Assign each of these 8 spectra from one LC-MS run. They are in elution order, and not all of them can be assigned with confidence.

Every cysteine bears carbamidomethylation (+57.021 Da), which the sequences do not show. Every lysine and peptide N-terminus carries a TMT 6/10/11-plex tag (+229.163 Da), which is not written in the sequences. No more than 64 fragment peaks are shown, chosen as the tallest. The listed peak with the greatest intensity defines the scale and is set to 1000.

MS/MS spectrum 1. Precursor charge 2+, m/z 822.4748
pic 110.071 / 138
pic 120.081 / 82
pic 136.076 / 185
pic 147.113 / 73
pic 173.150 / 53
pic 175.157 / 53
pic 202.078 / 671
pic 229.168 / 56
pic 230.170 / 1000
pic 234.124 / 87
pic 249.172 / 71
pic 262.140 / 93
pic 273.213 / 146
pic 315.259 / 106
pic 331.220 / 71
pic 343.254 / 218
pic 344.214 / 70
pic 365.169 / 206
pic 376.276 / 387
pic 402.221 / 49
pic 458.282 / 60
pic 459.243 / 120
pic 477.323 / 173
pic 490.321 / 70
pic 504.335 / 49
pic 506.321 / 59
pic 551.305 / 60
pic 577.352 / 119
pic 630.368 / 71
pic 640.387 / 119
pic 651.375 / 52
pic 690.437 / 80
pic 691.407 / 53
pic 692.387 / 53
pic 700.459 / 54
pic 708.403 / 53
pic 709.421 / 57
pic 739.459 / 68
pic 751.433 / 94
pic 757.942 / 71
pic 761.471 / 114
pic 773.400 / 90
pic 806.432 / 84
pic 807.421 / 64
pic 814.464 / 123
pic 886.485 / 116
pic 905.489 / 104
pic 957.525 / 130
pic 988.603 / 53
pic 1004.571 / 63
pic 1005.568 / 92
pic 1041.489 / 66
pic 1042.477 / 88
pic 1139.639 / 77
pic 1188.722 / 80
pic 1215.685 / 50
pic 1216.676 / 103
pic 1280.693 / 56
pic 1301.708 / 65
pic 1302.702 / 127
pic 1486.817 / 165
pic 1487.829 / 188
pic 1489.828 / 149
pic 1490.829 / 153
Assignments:
376.276: y1 +K
477.323: y2 +T
640.387: y3 +Y
739.459: y4 +V
1301.708: y9
343.254: b1 +L
506.321: b2 +Y
692.387: b4 +GE
806.432: b5 +N
905.489: b6 +V
1004.571: b7 +V
315.259: a1
136.076: imm. Y
230.170: tag ion
What it could be:
- LYGENVVYTK | confident, 98%
Mods: only the fixed ones

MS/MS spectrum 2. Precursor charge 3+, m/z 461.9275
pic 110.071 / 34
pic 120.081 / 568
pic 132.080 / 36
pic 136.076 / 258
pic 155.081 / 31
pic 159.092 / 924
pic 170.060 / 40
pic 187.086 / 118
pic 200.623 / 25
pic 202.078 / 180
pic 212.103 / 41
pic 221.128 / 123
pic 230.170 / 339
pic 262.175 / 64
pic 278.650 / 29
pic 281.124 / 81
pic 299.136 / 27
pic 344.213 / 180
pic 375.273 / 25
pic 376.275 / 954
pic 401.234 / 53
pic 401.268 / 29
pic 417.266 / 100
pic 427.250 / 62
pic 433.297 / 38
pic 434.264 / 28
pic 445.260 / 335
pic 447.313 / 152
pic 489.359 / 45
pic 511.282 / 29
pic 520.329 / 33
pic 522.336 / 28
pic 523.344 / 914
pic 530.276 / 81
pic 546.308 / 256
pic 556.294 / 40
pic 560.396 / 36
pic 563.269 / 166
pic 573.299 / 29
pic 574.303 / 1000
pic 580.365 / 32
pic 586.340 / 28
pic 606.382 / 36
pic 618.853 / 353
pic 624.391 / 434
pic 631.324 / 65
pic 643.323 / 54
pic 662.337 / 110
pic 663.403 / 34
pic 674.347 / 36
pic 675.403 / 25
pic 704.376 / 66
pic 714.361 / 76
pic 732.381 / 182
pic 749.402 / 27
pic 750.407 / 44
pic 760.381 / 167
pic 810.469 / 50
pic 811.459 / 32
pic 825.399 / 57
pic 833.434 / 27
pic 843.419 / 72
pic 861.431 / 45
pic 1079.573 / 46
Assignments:
376.275: y1 +K
523.344: y2 +F
262.175: y2^2
624.391: y3 +T
810.469: y4 +W
344.213: b1 +N
445.260: b2 +T
574.303: b3 +E
760.381: b4 +W
861.431: b5 +T
606.382: y3-H2O
427.250: b2-H2O
556.294: b3-H2O
843.419: b5-H2O
417.266: a2
546.308: a3
833.434: a5
120.081: imm. F
159.092: imm. W
230.170: tag ion
What it could be:
- NTEWTFK | fairly confident, 90%
Mods: only the fixed ones

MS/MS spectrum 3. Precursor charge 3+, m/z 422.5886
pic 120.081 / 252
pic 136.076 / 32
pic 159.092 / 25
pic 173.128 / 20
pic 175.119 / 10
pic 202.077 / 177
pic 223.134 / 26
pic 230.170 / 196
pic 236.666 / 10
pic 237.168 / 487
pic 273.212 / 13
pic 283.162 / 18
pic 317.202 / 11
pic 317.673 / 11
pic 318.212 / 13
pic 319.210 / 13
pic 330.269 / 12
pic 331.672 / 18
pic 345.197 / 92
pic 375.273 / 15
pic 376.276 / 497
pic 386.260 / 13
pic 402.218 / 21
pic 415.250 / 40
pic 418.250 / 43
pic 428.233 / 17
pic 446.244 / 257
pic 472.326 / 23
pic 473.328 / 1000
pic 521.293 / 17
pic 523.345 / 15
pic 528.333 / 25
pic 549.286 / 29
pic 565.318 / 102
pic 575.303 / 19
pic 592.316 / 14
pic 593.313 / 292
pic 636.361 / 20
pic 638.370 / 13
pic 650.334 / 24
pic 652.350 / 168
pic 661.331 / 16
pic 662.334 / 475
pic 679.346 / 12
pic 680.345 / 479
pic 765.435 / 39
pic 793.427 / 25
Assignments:
376.276: y1 +K
473.328: y2 +P
237.168: y2^2
345.197: b1 +D
446.244: b2 +T
593.313: b3 +F
680.345: b4 +S
793.427: b5 +L
428.233: b2-H2O
575.303: b3-H2O
662.334: b4-H2O
317.202: a1
418.250: a2
565.318: a3
652.350: a4
765.435: a5
120.081: imm. F
230.170: tag ion
What it could be:
- DTFSLPK | fairly confident, 90%
Mods: only the fixed ones

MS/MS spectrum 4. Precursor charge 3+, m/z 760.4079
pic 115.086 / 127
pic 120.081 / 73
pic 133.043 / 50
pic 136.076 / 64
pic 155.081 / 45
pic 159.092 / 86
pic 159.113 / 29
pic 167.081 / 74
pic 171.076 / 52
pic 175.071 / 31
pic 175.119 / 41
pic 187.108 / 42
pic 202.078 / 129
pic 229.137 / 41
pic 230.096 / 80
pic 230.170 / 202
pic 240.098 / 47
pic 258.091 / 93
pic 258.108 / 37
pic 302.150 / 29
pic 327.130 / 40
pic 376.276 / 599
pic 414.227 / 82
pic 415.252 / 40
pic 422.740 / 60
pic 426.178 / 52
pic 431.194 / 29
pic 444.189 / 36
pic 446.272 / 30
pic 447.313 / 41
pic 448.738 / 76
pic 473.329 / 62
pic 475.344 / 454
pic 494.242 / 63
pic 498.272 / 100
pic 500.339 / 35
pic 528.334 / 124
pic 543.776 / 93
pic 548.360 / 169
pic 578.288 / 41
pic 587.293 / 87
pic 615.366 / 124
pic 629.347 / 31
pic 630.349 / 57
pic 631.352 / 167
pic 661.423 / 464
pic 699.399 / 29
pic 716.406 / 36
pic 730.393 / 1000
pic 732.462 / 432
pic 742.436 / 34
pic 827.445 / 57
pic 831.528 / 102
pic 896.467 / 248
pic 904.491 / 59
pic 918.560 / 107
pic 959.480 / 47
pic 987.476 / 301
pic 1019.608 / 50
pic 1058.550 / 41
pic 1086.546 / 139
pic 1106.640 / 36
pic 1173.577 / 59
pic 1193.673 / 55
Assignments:
376.276: y1 +K
475.344: y2 +V
661.423: y3 +W
732.462: y4 +A
831.528: y5 +V
918.560: y6 +S
1019.608: y7 +T
1106.640: y8 +S
1193.673: y9 +S
415.252: b3 +AGG
528.334: b4 +I
615.366: b5 +S
730.393: b6 +D
827.445: b7 +P
987.476: b8 +C
1086.546: b9 +V
1173.577: b10 +S
500.339: a4
959.480: a8
1058.550: a9
159.113: internal VS-CO
175.071: internal SS
187.108: internal VS
230.096: internal PC-CO
258.091: internal PC
444.189: internal PCVS
133.043: imm. C(cam)
159.092: imm. W
230.170: tag ion
What it could be:
- AGGISDPCVSSTSVAWVK | confident, 99%
Mods: only the fixed ones

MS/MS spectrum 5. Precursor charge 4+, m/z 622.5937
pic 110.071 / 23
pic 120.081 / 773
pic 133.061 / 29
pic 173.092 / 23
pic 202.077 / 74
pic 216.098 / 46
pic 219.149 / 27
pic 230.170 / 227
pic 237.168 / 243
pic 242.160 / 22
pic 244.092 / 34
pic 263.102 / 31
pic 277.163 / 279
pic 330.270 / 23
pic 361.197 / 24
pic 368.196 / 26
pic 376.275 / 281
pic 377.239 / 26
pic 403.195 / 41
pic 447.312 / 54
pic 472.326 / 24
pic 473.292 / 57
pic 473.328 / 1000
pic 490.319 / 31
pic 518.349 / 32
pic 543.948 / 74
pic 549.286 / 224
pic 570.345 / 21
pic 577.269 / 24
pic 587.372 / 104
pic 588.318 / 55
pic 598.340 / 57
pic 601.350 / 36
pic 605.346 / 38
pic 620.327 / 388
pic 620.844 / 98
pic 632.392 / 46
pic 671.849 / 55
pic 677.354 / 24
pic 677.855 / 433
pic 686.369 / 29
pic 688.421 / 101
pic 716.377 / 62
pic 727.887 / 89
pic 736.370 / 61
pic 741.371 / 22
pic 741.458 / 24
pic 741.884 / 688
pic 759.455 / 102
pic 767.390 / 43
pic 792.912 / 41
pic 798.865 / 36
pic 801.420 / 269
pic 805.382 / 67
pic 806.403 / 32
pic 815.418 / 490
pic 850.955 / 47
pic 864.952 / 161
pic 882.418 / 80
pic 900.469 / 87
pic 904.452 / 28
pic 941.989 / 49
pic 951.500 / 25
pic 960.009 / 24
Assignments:
376.275: y1 +K
473.328: y2 +P
237.168: y2^2
587.372: y3 +N
688.421: y4 +T
759.455: y5 +A
377.239: b1 +F
549.286: b3 +GD
620.327: b4 +A
767.390: b5 +F
882.418: b6 +D
677.855: b8^2 +KD
741.884: b9^2 +Q
815.418: b10^2 +F
864.952: b11^2 +V
900.469: b12^2 +A
570.345: y3-NH3
941.989: b13-H2O^2
173.092: internal AT
216.098: internal TN
244.092: internal DQ
263.102: internal FD
473.292: internal DK
588.318: internal DKD
601.350: internal KDQ
716.377: internal DKDQ
120.081: imm. F
230.170: tag ion
What it could be:
- FGDAFDKDQFVATNPK | confident, 99%
Mods: only the fixed ones

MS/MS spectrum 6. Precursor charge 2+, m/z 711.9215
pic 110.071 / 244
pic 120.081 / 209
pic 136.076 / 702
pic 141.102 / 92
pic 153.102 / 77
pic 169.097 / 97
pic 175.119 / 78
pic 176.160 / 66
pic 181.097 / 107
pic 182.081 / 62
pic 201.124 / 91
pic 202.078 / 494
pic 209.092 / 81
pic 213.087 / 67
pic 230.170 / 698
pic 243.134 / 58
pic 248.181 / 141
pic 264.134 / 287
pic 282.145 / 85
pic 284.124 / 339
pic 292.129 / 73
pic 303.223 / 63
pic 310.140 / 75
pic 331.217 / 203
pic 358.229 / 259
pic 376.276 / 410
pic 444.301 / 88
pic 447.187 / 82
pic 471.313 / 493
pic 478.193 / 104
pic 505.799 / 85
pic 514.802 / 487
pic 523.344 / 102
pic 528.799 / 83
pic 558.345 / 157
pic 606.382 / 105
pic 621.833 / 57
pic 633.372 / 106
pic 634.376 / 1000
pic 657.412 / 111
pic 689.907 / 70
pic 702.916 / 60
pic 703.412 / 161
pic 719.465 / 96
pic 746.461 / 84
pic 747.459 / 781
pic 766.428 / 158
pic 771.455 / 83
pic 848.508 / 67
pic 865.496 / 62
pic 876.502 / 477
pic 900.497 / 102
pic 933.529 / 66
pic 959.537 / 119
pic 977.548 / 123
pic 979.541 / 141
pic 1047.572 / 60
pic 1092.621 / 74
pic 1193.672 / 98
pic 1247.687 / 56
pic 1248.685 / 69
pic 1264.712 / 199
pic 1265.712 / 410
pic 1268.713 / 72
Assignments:
376.276: y1 +K
523.344: y2 +F
766.428: y4 +NE
865.496: y5 +V
979.541: y6 +N
1092.621: y7 +I
331.217: b1 +T
444.301: b2 +I
558.345: b3 +N
657.412: b4 +V
771.455: b5 +N
900.497: b6 +E
1047.572: b7 +F
634.376: y3-H2O
303.223: a1
702.916: parent-H2O^2
703.412: parent-NH3^2
120.081: imm. F
230.170: tag ion
What it could be:
- TINVNEFK | fairly confident, 95%
Mods: only the fixed ones

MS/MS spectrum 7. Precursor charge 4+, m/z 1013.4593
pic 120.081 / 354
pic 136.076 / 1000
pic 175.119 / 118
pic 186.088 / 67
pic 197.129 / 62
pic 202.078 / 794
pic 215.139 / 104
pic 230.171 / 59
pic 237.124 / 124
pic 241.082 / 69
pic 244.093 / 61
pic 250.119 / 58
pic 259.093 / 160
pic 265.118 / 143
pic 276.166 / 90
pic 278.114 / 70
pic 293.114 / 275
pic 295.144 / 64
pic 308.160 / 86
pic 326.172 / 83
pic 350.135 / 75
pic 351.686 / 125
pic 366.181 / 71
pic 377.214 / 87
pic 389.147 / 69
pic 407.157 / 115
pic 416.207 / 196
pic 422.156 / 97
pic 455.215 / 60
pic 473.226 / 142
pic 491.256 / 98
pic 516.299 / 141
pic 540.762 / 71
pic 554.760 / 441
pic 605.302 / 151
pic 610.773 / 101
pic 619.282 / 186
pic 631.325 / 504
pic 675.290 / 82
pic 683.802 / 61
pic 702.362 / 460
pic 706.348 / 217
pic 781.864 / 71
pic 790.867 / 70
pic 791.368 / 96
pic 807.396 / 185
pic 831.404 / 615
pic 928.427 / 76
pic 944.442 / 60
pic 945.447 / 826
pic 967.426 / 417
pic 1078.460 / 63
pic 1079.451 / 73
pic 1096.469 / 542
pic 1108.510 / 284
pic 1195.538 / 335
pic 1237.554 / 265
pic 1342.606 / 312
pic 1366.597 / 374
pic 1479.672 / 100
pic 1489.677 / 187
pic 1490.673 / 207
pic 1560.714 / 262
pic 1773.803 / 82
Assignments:
175.119: y1 +R
276.166: y2 +T
377.214: y3 +T
491.256: y4 +N
605.302: y5 +N
706.348: y6 +T
807.396: y7 +T
967.426: y8 +C
1096.469: y9 +E
1195.538: y10 +V
1342.606: y11 +F
1489.677: y12 +F
1560.714: y13 +A
516.299: b4
631.325: b5 +D
702.362: b6 +A
831.404: b7 +E
945.447: b8 +N
1108.510: b9 +Y
1237.554: b10 +E
1366.597: b11 +E
1479.672: b12 +I
237.124: y4-H2O^2
1078.460: y9-H2O
1079.451: y9-NH3
928.427: b8-NH3
186.088: internal GQ
197.129: internal IT-H2O
215.139: internal IT
241.082: internal EE-H2O
244.093: internal EN
250.119: internal NY-CO
259.093: internal EE
265.118: internal TY
278.114: internal NY
293.114: internal YE
295.144: internal FF
350.135: internal YEG
366.181: internal AFF
389.147: internal VEC
407.157: internal ENY
422.156: internal YEE
473.226: internal EEIT
120.081: imm. F
136.076: imm. Y
230.171: tag ion
1490.673: y12 isotope
What it could be:
- ASGADAENYEEITYEGYGQGGVAFFVECTTNNTTR | confident, 99%
Mods: only the fixed ones

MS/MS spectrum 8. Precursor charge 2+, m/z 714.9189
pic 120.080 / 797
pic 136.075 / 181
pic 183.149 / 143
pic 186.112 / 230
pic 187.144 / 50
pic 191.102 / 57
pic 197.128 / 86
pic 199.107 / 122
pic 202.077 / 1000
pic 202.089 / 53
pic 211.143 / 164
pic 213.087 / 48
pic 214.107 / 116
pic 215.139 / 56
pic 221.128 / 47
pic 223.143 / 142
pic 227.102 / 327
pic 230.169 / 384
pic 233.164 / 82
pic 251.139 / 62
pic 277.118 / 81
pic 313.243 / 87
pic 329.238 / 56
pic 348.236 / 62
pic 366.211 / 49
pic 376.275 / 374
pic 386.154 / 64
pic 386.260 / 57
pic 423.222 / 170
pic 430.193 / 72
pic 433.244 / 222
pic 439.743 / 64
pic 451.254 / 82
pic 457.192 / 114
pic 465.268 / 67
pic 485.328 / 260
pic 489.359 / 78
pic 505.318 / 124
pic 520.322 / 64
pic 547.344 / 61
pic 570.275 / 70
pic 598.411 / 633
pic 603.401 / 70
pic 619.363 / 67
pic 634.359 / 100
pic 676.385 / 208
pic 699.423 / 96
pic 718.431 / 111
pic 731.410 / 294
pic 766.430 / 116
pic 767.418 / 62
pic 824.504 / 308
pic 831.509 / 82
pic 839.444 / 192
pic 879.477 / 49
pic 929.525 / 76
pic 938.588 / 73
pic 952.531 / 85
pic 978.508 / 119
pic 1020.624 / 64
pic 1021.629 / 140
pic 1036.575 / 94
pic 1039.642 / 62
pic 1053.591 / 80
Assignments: -
What it could be: unassigned

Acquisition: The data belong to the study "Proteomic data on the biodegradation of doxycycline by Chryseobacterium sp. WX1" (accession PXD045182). Sample: Chryseobacterium sp. P567. Conditions of this sample: strain: WX1; material: cells; time: 24 h; medium: doxycycline degradation medium. The proteins were cleaved with trypsin. Spectra were recorded on Orbitrap Exploris 480 using HCD fragmentation.